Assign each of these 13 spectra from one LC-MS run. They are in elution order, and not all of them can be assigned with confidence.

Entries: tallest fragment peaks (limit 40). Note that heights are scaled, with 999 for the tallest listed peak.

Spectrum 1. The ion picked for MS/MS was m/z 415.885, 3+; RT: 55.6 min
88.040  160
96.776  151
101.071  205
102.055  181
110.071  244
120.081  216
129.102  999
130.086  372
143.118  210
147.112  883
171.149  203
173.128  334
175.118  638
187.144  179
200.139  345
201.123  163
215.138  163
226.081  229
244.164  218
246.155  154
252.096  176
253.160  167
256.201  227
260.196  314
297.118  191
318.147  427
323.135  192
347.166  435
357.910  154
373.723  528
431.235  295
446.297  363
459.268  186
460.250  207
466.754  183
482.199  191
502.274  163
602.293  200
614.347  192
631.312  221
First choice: QNAADDK[Carbamidomethyl]SVIK
P(correct): 0.60
Alternative assignments: QNAADD[Carbamidomethyl]KSVIK - 0.10
Observed mass: 1244.633 Da
Assigned peaks for the first candidate:
147.112	y1
260.196	y2
446.297	y4
373.723	y6²⁺
431.235	y7²⁺
466.754	y8²⁺
502.274	y9²⁺
129.102	y1-H2O
130.086	y1-NH3
215.138	y4-NH3²⁺
226.081	b2-NH3
297.118	b3-NH3
482.199	b5-H2O
101.071	a1
88.040	imm D

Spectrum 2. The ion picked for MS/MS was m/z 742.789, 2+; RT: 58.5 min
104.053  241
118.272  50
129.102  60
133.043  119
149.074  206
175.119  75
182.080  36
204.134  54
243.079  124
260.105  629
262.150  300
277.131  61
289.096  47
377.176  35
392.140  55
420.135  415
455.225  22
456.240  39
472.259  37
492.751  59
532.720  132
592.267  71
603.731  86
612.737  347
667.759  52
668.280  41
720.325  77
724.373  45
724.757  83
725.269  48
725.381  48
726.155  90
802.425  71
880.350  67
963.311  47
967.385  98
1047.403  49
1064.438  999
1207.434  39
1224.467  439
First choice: MQC[Carbamidomethyl]PSC[Carbamidomethyl]QNTDSR selected as M+1
P(correct): 0.99
PTMs: carbamidomethylation on C3 and carbamidomethylation on C6; Chemical formula: C54H90N20O23S3; Observed mass: 1483.563 Da (M+1 peak)
Assigned peaks:
175.119	y1
262.150	y2
377.176	y3
592.267	y5
720.325	y6
880.350	y7
967.385	y8
1064.438	y9
532.720	y9²⁺
1224.467	y10
612.737	y10²⁺
260.105	b2
420.135	b3
1047.403	y9-NH3
1207.434	y10-NH3
603.731	y10-H2O²⁺
667.759	y11-H2O²⁺
243.079	b2-NH3
392.140	a3
289.096	internal QC[Carbamidomethyl]
104.053	imm M
133.043	imm C(cam)

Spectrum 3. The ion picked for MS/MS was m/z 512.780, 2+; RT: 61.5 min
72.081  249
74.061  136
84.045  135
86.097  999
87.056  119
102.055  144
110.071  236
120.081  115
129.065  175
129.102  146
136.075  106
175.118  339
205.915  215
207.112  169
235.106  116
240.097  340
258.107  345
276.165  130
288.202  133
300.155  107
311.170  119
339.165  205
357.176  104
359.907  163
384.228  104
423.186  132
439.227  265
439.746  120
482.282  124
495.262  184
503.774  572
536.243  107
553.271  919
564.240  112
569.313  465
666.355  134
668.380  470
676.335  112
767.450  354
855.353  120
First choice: EQVVSH[Carbamidomethyl]LR
P(correct): 0.90
PTMs: carbamidomethylation on H6; Chemical formula: C43H73N15O14; Observed mass: 1023.545 Da
Assigned peaks:
175.118	y1
288.202	y2
482.282	y3
569.313	y4
668.380	y5
767.450	y6
384.228	y6²⁺
258.107	b2
357.176	b3
439.746	y7-NH3²⁺
240.097	b2-H2O
339.165	b3-H2O
102.055	a1
503.774	parent-H2O²⁺
72.081	imm V
84.045	imm E-H2O
86.097	imm L/I
110.071	imm H

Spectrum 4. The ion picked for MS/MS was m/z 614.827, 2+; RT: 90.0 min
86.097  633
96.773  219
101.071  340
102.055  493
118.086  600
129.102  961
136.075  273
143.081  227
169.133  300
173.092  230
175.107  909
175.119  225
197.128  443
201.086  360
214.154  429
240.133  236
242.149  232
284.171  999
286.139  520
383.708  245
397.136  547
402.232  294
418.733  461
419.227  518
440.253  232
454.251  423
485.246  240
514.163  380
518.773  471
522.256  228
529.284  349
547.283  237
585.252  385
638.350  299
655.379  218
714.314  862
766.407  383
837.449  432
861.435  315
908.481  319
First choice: QIEK[Carbamidomethyl]VQAAEGV
P(correct): 0.30
Alternative assignments: QIE[Carbamidomethyl]KVQAAEGV - 0.10
Observed mass: 1227.639 Da
Assigned peaks for the first candidate:
118.086	y1
175.107	y2
242.149	b2
655.379	b5
286.139	y3-H2O
485.246	y9-H2O²⁺
638.350	b5-NH3
766.407	b6-NH3
383.708	b6-NH3²⁺
837.449	b7-NH3
418.733	b7-H2O²⁺
419.227	b7-NH3²⁺
908.481	b8-NH3
454.251	b8-H2O²⁺
518.773	b9-H2O²⁺
547.283	b10-H2O²⁺
101.071	a1
214.154	a2
143.081	internal AA
173.092	internal AE-CO
201.086	internal AE
86.097	imm L/I
102.055	imm E

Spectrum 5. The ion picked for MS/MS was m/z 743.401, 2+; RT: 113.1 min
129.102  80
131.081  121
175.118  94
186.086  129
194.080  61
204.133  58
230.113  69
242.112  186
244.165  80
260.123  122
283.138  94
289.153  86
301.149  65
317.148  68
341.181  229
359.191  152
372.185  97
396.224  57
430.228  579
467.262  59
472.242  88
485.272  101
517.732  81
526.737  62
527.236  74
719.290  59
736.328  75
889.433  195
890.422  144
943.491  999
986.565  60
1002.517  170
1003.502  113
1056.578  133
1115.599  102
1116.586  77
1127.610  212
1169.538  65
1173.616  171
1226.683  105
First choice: [Carbamidomethyl]-TTVALPQGTGQTVR
P(correct): 0.40
Observed mass: 1484.787 Da
Assigned peaks:
175.118	y1
943.491	y9
1056.578	y10
1127.610	y11
1226.683	y12
260.123	b2
359.191	b3
430.228	b4
242.112	b2-H2O
341.181	b3-H2O
131.081	a1
186.086	internal QG
230.113	internal QT
283.138	internal PQG
396.224	internal LPQG

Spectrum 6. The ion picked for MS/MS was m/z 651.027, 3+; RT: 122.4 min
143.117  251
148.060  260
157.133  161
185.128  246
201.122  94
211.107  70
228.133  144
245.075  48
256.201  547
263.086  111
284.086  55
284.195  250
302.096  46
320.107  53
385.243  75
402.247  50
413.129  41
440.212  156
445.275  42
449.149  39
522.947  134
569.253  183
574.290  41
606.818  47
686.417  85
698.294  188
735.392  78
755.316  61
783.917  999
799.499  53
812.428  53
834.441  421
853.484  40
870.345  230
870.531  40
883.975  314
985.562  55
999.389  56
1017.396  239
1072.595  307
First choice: ALVTPGIRPQGTSVGDQVR
P(correct): 0.90
PTMs: none; Chemical formula: C83H143N27O27; Observed mass: 1950.059 Da
Assigned peaks:
402.247	y3
574.290	y5
735.392	y14²⁺
783.917	y15²⁺
834.441	y16²⁺
883.975	y17²⁺
185.128	b2
284.195	b3
385.243	b4
157.133	a2
256.201	a3
201.122	internal VT
228.133	internal QV

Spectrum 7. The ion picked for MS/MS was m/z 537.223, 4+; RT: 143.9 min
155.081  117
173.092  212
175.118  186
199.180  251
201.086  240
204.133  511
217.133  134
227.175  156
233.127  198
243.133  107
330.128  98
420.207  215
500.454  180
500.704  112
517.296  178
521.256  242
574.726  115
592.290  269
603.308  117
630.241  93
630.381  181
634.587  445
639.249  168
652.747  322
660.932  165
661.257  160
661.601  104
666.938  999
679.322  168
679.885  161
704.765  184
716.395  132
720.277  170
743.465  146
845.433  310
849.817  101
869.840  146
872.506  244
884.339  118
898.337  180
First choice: FPYTTQMEGPNYSATSEGK plus a calcium ion in place of two protons (+37.947 Da), site not determined
P(correct): 0.40
Observed mass: 2144.863 Da
Assigned peaks:
204.133	y2
420.207	y4
521.256	y5
592.290	y6
679.322	y7
639.249	y12²⁺
704.765	y13²⁺
869.840	y16²⁺
500.454	y18⁴⁺
630.241	y12-H2O²⁺
217.133	a2
500.704	y18⁴⁺ isotope

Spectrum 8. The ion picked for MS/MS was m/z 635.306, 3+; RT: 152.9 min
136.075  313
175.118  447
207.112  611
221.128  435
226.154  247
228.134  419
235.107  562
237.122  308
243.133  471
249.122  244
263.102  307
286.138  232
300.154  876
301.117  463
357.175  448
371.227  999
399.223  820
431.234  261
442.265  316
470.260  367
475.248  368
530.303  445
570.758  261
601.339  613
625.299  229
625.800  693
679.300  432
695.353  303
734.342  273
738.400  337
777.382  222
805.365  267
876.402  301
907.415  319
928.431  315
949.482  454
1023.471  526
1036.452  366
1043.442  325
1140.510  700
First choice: SDFYKDNFFHAVGAQR selected as M+2
P(correct): 0.90
PTMs: none; Chemical formula: C87H120N24O25; Observed mass: 1902.896 Da (M+2 peak)
Assigned peaks:
175.118	y1
431.234	y4
530.303	y5
601.339	y6
738.400	y7
695.353	y12²⁺
136.075	imm Y

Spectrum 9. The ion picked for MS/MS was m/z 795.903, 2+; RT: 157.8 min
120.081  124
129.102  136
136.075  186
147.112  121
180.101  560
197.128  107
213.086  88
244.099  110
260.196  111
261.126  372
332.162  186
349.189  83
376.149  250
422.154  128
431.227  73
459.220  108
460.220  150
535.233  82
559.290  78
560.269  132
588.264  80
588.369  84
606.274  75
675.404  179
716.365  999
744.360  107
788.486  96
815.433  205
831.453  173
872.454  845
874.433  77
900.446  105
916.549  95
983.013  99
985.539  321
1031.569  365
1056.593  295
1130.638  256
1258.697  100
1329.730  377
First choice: unidentified
Observed mass: 1589.791 Da

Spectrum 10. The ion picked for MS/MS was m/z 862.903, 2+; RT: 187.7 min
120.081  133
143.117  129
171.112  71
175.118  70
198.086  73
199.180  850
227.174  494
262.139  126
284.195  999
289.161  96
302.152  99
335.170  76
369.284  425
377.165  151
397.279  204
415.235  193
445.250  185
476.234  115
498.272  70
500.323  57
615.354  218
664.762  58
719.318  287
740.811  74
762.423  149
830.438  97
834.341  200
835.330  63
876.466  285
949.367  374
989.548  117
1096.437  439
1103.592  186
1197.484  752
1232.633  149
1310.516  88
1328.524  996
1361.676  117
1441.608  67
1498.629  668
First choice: unidentified
Observed mass: 1723.791 Da

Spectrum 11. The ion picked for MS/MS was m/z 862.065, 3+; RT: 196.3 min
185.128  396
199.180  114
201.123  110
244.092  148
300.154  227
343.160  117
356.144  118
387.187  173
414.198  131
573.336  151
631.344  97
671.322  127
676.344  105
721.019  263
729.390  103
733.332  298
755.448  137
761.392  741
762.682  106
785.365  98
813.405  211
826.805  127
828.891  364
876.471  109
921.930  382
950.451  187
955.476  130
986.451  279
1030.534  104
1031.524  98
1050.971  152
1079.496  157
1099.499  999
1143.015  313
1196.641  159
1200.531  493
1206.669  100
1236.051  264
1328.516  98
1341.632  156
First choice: LADTTAAELERFVC[Carbamidomethyl]GANTSNEHR with a sodium ion in place of a proton (+21.982 Da) (unlocalised)
P(correct): 0.40
Observed mass: 2583.173 Da
Assigned peaks:
1143.015	y20²⁺
1200.531	y21²⁺
1236.051	y22²⁺
185.128	b2
300.154	b3
828.891	b15²⁺

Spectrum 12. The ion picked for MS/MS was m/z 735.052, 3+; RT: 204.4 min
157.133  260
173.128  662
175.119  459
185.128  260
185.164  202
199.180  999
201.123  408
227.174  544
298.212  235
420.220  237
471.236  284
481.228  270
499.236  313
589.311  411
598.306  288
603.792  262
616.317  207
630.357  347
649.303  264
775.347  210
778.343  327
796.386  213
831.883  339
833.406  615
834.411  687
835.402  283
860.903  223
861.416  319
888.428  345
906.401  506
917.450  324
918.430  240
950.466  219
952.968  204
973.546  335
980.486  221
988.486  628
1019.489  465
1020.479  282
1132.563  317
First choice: IIAALEDSGSLLLQESYSHR selected as M+1
P(correct): 0.99
PTMs: none; Chemical formula: C96H156N26O33; Observed mass: 2202.134 Da (M+1 peak)
Assigned peaks:
175.119	y1
649.303	y5
778.343	y6
906.401	y7
1019.489	y8
1132.563	y9
796.386	y14²⁺
860.903	y15²⁺
917.450	y16²⁺
952.968	y17²⁺
988.486	y18²⁺
227.174	b2
298.212	b3
199.180	a2
157.133	internal IA-CO
173.128	internal SL-CO
185.128	internal IA
201.123	internal SL

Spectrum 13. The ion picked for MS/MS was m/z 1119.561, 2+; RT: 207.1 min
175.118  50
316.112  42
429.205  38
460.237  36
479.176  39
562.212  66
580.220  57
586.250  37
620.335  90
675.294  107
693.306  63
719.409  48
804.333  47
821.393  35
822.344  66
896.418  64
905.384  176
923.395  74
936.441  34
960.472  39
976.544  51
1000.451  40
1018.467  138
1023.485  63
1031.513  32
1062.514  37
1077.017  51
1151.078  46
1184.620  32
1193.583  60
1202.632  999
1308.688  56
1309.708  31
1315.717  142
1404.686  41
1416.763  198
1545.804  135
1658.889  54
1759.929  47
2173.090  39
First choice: N[Deamidated]AEYTLETLPEGSIVGTSSLR
P(correct): 0.98
PTMs: deamidation on N1; Chemical formula: C96H156N24O37; Observed mass: 2237.107 Da
Assigned peaks:
175.118	y1
620.335	y6
976.544	y10
1202.632	y12
1315.717	y13
1416.763	y14
1545.804	y15
1658.889	y16
1759.929	y17
316.112	b3
479.176	b4
580.220	b5
693.306	b6
822.344	b7
923.395	b8
1184.620	y12-H2O
562.212	b5-H2O
675.294	b6-H2O
804.333	b7-H2O
905.384	b8-H2O
1018.467	b9-H2O

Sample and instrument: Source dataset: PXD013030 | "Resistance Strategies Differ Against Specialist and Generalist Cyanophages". The sample: organism: Synechococcus; treatment: cyanophage infection. Peptides were generated by digestion with trypsin. Run on Q Exactive, fragmented with HCD.